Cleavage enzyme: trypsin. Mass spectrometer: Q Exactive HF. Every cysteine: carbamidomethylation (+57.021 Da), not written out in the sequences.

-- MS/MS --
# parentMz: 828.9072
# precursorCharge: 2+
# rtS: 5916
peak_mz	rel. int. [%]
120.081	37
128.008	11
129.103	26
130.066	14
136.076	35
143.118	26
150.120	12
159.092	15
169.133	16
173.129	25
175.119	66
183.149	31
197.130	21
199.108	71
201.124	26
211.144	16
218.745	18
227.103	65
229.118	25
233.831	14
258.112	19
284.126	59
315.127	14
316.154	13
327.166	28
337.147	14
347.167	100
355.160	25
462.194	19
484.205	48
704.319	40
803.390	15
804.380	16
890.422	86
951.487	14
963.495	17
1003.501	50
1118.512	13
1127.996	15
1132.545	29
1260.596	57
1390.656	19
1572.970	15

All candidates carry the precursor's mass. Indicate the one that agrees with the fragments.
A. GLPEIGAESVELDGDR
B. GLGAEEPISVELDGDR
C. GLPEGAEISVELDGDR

It's C: GLPEGAEISVELDGDR.

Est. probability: 99%
Assigned peaks: 175.119 is y1, 347.167 is y3, 462.194 is y4, 704.319 is y6, 803.390 is y7, 890.422 is y8, 1003.501 is y9, 1132.545 is y10, 1260.596 is y12, 143.118 is a2, 284.126 is internal PEG, 355.160 is internal PEGA, 484.205 is internal PEGAE